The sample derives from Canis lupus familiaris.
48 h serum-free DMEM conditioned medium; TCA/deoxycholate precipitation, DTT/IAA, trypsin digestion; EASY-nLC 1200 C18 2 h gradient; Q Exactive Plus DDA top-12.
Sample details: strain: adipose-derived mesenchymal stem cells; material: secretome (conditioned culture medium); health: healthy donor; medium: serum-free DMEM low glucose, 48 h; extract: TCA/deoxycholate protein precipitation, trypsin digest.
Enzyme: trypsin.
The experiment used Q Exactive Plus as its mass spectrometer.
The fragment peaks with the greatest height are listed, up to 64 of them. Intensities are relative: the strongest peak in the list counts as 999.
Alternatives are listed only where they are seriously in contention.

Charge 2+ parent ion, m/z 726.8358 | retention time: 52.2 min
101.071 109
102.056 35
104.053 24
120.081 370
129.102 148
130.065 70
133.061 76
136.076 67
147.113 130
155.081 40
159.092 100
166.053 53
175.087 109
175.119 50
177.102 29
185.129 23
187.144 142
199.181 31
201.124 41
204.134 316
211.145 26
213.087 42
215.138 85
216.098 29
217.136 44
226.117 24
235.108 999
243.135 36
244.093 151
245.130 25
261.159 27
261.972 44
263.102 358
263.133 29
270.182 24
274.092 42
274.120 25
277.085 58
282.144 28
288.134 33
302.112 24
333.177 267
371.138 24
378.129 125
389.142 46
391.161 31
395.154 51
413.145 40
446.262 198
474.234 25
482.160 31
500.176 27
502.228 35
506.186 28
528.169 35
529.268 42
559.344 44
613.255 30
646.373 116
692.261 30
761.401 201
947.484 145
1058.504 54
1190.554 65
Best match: DFDQWDSLIEGK [secure, 99%]
PTMs: none; Elemental formula: C65H93N15O23; Monoisotopic mass: 1451.6569 Da; Matched intensity: 76%; Backbone bonds with an ion: 10 of 11; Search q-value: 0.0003; Protein match: Platelet-activating factor acetylhydrolase (PLA2G7, Q28262); Observed mass: 1451.657 Da; Order not shown by the fragments: D1-F2
Fragment matches:
mz,ion
101.071,imm Q
102.056,imm E
120.081,imm F
129.102,y1-H2O
147.113,y1
159.092,imm W
201.124,internal-SL
204.134,y2
215.138,internal-IE-CO
216.098,internal-DQ-CO
235.108,a2
243.135,internal-IE
244.093,internal-DQ
263.102,b2
274.120,internal-WD-CO
302.112,internal-WD
333.177,y3
378.129,b3
389.142,internal-WDS
391.161,internal-FDQ
446.262,y4
502.228,internal-WDSL
506.186,b4
529.268,y9-H2O 2+
559.344,y5
646.373,y6
692.261,b5
761.401,y7
947.484,y8
1058.504,y9-NH3
1190.554,y10